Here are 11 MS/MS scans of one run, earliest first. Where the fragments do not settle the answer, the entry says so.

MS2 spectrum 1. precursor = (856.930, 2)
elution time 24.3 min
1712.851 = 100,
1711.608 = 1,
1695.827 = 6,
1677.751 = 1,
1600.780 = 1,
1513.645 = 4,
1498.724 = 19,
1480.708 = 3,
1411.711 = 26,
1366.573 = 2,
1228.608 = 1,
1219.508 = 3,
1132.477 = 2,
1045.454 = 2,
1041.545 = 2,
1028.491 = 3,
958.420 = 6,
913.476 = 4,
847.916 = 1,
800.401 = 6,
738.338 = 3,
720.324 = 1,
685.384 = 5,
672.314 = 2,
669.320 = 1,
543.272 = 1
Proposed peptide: LTSPSGEQIDPELQAK (probable, 90%)
Mods: none | Elemental formula: C73H121N19O28 | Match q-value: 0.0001 | Residues the ladder does not order: L1-T2, P4-G6, P11-K16
Ions assigned:
- b6, 543.272
- b7, 672.314
- y6, 685.384
- y7, 800.401
- parent-H2O++, 847.916
- y8, 913.476
- b10, 1028.491
- y9, 1041.545
- y13, 1411.711
- y14-H2O, 1480.708
- y14, 1498.724
- parent, 1712.851
Likely co-fragmented peptide: TVFFSSSPADGEEQGR (2+, m/z 857.38): b6 669.320, y9 958.420, y11 1132.477, y12 1219.508, y13 1366.573, y14 1513.645

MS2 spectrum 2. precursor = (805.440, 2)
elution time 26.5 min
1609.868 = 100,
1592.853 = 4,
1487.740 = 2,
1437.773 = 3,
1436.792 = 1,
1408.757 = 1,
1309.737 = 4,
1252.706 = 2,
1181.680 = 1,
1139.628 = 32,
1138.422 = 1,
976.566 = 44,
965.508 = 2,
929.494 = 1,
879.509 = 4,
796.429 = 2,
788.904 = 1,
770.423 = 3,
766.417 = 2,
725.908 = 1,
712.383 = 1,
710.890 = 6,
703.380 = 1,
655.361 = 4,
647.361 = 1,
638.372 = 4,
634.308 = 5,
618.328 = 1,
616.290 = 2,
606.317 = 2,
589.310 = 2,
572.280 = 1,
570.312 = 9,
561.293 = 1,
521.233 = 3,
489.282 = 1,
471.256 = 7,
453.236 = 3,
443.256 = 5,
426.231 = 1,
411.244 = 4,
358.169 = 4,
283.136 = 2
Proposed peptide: ATQGIYPLQNIHVR (secure, 99%)
Mods: none | Elemental formula: C72H116N22O20 | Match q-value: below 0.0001 | Residues the ladder does not order: A1-T2, N10-I11, H12-R14
Ions assigned:
- b3-H2O, 283.136
- b4, 358.169
- y3, 411.244
- a5, 443.256
- b5-H2O, 453.236
- b5, 471.256
- y9++, 570.312
- a6, 606.317
- b6, 634.308
- y5, 638.372
- y11++, 655.361
- int(PLQNIH), 703.380
- y12-NH3++, 710.890
- y6, 766.417
- parent-H2O++, 796.429
- y7, 879.509
- y8, 976.566
- y9, 1139.628
- y10, 1252.706
- y11, 1309.737
- y12, 1437.773
- parent, 1609.868

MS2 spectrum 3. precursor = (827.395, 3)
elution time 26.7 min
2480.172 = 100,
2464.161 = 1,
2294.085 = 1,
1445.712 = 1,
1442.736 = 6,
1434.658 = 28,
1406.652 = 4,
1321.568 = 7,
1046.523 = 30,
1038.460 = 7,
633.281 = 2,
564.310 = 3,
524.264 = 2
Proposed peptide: SVEM[Oxidation]HHTSLPEGLPGDNVGFNVK (uncertain, 60%)
Ions assigned:
- y5, 564.310
- b9, 1038.460
- y10, 1046.523
- b12, 1321.568
- b13, 1434.658
- y14, 1442.736
- y21, 2294.085
- parent, 2480.172

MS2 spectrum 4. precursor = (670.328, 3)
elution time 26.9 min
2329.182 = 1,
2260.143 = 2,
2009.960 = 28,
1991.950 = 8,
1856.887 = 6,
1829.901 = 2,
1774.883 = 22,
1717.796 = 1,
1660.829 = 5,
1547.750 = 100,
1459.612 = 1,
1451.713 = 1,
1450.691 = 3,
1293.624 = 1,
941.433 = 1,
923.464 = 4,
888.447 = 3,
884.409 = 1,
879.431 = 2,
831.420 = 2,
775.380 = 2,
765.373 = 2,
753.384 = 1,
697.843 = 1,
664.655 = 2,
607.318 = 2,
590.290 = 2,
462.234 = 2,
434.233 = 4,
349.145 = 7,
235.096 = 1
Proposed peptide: YANLPGTITHGMYSSAAVR (probable, 90%)
Mods: none | Elemental formula: C88H137N25O27S | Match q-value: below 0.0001 | Residues the ladder does not order: G6-I8, T9-H10, Y13-R19
Ions assigned:
- b3, 349.145
- a4, 434.233
- b4, 462.234
- y11++, 590.290
- int(PGTITH), 607.318
- parent-NH3+++, 664.655
- y7, 753.384
- y15-H2O++, 765.373
- y17-NH3++, 879.431
- y8, 884.409
- y18++, 923.464
- y9, 941.433
- y14, 1450.691
- y15, 1547.750
- y16, 1660.829
- b17-H2O, 1717.796
- y17, 1774.883

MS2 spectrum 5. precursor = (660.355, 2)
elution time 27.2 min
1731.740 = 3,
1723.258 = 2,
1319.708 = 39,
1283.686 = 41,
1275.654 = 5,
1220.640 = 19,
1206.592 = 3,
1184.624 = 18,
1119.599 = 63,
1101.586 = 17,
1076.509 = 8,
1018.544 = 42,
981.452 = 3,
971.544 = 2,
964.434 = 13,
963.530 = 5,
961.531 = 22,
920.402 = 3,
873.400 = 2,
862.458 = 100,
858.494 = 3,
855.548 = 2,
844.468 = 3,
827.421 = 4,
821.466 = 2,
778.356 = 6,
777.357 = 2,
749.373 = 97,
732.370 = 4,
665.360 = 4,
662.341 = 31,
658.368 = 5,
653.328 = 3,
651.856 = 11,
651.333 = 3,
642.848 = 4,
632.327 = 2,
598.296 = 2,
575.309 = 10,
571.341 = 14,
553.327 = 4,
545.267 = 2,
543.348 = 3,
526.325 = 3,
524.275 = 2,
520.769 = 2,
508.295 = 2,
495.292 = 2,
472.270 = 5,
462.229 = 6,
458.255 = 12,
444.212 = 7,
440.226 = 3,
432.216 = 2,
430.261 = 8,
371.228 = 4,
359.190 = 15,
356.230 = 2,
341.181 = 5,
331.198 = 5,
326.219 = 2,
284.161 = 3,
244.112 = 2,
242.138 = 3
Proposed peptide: VTTGVLSSLEASR (secure, 99%)
Mods: none | Elemental formula: C55H98N16O21 | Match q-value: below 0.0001 | Residues the ladder does not order: E10-R13
Ions assigned:
- b3-H2O, 284.161
- a4, 331.198
- b4-H2O, 341.181
- b4, 359.190
- int(TGVL), 371.228
- a5, 430.261
- y4-H2O, 444.212
- b5, 458.255
- y4, 462.229
- a6, 543.348
- b6-H2O, 553.327
- b6, 571.341
- y5, 575.309
- b7, 658.368
- y6, 662.341
- y7, 749.373
- b9, 858.494
- y8, 862.458
- y9, 961.531
- y10, 1018.544
- y11-H2O, 1101.586
- y11, 1119.599
- y12, 1220.640
- parent, 1319.708

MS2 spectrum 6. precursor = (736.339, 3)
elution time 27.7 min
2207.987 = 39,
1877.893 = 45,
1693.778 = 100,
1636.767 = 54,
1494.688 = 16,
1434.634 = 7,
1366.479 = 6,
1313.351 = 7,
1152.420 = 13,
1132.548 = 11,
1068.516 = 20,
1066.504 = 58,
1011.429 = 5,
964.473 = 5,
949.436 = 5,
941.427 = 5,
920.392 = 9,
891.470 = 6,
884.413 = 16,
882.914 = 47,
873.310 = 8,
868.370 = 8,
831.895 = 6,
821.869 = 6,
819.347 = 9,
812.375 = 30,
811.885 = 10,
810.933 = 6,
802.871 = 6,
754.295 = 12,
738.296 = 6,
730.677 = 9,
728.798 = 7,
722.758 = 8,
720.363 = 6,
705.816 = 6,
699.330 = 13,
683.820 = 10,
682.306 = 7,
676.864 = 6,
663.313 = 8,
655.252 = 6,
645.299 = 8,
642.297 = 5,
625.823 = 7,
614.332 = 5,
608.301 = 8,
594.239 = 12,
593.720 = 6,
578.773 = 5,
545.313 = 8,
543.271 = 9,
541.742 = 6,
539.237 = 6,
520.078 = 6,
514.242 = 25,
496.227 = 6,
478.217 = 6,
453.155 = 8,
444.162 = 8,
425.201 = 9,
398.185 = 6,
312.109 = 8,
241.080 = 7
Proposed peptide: EEALAAGAEDAIPANHWAEGGK (probable, 90%)
Mods: none | Elemental formula: C95H143N27O34 | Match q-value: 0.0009 | Residues the ladder does not order: E1-A3, E9-D10, A11-I12, P13-K22
Ions assigned:
- b2-H2O, 241.080
- b4-H2O, 425.201
- b5, 514.242
- y12++, 625.823
- b7, 642.297
- parent-NH3+++, 730.677
- y16-H2O++, 802.871
- y16++, 811.885
- y18++, 882.914
- y10, 1066.504
- y14, 1494.688
- y17, 1693.778
- y19, 1877.893

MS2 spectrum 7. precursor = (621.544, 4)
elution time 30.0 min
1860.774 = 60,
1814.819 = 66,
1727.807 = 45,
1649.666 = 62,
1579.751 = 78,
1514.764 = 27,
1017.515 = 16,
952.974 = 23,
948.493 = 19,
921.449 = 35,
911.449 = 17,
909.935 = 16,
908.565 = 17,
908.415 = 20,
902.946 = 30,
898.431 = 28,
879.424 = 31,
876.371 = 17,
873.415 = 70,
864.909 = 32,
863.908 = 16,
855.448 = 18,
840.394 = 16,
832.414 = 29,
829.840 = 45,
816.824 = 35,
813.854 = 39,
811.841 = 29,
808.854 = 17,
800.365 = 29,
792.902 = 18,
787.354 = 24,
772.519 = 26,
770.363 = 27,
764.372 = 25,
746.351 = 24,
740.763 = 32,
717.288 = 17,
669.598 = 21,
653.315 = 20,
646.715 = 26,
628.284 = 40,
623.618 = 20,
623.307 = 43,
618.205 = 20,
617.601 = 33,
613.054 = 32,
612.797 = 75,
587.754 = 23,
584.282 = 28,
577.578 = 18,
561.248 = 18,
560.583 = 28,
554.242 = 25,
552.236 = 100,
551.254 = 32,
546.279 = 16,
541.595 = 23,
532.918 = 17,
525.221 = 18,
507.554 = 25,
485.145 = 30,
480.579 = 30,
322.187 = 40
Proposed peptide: SSEEKPVFLVFHGGSGSSVDDFR (probable, 90%)
Mods: none | Elemental formula: C110H163N29O37 | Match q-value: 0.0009 | Residues the ladder does not order: S1-K5, P6-V7, V10-G14, S15-S17, S18-V19
Ions assigned:
- y2, 322.187
- y4, 552.236
- b5, 561.248
- b22+++, 770.363
- b15-NH3++, 792.902
- y16++, 863.908
- b17-NH3++, 864.909
- b17++, 873.415
- b18-NH3++, 908.415
- y18-H2O++, 952.974
- b9, 1017.515
- b14, 1514.764
- y15, 1579.751
- b17-H2O, 1727.807

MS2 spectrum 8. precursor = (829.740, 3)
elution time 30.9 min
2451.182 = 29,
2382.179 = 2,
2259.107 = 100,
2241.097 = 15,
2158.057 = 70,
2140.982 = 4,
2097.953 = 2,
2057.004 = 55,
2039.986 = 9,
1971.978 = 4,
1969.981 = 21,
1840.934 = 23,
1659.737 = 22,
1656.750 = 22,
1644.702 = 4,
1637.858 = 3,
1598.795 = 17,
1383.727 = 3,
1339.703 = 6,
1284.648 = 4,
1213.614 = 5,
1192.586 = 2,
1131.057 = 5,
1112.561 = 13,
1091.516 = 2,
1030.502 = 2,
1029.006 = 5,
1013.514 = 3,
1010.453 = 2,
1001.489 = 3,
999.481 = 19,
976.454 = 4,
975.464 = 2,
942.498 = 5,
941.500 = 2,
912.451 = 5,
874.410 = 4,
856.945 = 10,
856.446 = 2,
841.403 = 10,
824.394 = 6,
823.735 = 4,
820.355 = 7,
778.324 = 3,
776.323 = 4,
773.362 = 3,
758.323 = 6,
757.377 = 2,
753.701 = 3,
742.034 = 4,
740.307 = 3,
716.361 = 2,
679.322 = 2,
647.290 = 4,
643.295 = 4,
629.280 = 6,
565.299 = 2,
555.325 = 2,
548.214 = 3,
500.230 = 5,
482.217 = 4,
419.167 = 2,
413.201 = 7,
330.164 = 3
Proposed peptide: DITTSEEISQVATISANGDTHIGK (secure, 99%)
Mods: none | Elemental formula: C103H171N29O42 | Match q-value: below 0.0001 | Residues the ladder does not order: D1-I2, N17-D19, T20-K24
Ions assigned:
- b3, 330.164
- b4-H2O, 413.201
- b5-H2O, 500.230
- y5, 555.325
- b6-H2O, 629.280
- b6, 647.290
- y22+++, 753.701
- b7-H2O, 758.323
- b7, 776.323
- parent-H2O+++, 823.735
- y8-NH3, 824.394
- y8, 841.403
- y17++, 856.446
- y9, 912.451
- b9, 976.454
- y10, 999.481
- y20++, 1029.006
- y11, 1112.561
- y12, 1213.614
- y13, 1284.648
- y14, 1383.727
- y16, 1598.795
- y18, 1840.934
- y19, 1969.981
- y20-NH3, 2039.986
- y20, 2057.004
- y21, 2158.057
- y22-H2O, 2241.097
- y22, 2259.107

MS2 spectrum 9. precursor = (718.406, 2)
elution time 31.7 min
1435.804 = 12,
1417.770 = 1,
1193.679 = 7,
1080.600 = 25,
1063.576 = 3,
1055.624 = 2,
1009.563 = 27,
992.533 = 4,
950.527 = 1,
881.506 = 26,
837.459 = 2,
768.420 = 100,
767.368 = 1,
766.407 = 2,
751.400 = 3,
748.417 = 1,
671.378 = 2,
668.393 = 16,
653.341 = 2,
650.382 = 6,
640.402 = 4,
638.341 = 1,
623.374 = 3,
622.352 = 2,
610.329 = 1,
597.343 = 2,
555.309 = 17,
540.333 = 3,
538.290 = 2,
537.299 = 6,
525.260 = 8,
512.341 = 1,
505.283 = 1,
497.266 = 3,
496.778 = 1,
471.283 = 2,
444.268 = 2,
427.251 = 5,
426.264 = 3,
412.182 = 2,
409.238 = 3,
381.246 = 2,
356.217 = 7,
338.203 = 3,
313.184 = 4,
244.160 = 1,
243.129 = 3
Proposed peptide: ELLAQIPAENLPK (secure, 99%)
Mods: none | Elemental formula: C65H110N16O20 | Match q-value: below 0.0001 | Residues the ladder does not order: E1-L2, P7-E9, N10-L11, P12-K13
Ions assigned:
- b2, 243.129
- y2, 244.160
- int(LAQ), 313.184
- b3-H2O, 338.203
- b3, 356.217
- b4-H2O, 409.238
- int(PAEN), 412.182
- b4, 427.251
- y4, 471.283
- y9-NH3++, 496.778
- y9++, 505.283
- int(PAENL), 525.260
- b5-H2O, 537.299
- b5-NH3, 538.290
- b5, 555.309
- y11++, 597.343
- a6, 640.402
- b6-H2O, 650.382
- b6, 668.393
- b7-NH3, 748.417
- y7-NH3, 751.400
- y7, 768.420
- y8, 881.506
- y9-NH3, 992.533
- y9, 1009.563
- y10-NH3, 1063.576
- y10, 1080.600
- y11, 1193.679
- parent, 1435.804

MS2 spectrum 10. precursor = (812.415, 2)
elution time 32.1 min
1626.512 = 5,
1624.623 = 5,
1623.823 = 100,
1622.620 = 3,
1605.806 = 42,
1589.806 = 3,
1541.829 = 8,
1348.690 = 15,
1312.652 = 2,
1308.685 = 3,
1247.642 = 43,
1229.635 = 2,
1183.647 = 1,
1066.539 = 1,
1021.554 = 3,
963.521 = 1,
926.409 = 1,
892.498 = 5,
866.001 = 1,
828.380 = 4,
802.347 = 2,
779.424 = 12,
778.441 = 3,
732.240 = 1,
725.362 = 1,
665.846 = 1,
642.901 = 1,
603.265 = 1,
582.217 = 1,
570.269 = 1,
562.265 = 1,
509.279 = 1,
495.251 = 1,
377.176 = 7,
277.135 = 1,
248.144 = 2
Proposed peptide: QFTPEEISSM[Oxidation]VLVK (probable, 90%)
Mods: oxidation on M10 | Elemental formula: C72H118N16O24S | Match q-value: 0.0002 | Residues the ladder does not order: Q1-F2, P4-E5, E6-I7, S8-K14
Ions assigned:
- b3, 377.176
- b5, 603.265
- y12-H2O++, 665.846
- y7, 779.424
- y9, 1021.554
- y11-CH4SO, 1183.647
- y11-H2O, 1229.635
- y11, 1247.642
- y12, 1348.690
- parent, 1623.823

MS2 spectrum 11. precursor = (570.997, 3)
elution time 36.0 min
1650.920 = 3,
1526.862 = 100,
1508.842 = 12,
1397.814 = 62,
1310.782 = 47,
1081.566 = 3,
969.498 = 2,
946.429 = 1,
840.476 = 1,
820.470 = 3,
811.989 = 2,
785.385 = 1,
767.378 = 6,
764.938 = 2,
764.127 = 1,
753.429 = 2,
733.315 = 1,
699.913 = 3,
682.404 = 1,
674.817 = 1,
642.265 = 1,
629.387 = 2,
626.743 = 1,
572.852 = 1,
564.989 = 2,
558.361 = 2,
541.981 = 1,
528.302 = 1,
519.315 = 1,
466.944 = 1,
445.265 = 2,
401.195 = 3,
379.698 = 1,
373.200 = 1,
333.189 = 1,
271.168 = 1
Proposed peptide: ALESPARPFLAILGGAK (probable, 90%)
Mods: none | Elemental formula: C79H131N21O21 | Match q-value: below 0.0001 | Residues the ladder does not order: P5-F9, L13-K17
Ions assigned:
- y6-NH3++, 271.168
- b4, 401.195
- y5, 445.265
- y6, 558.361
- parent-H2O+++, 564.989
- y7, 629.387
- y16++, 820.470
- b9, 969.498
- y13, 1310.782
- y14, 1397.814
- y15-H2O, 1508.842
- y15, 1526.862

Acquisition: Source species: Periconia digitata. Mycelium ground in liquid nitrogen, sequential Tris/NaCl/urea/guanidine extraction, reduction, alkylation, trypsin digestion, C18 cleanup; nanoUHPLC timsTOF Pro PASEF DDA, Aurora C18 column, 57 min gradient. The sample: strain: Y3 (CNCM I-4278); material: mycelium. Enzyme: trypsin. The mass spectrometer used for acquisition was timsTOF Pro.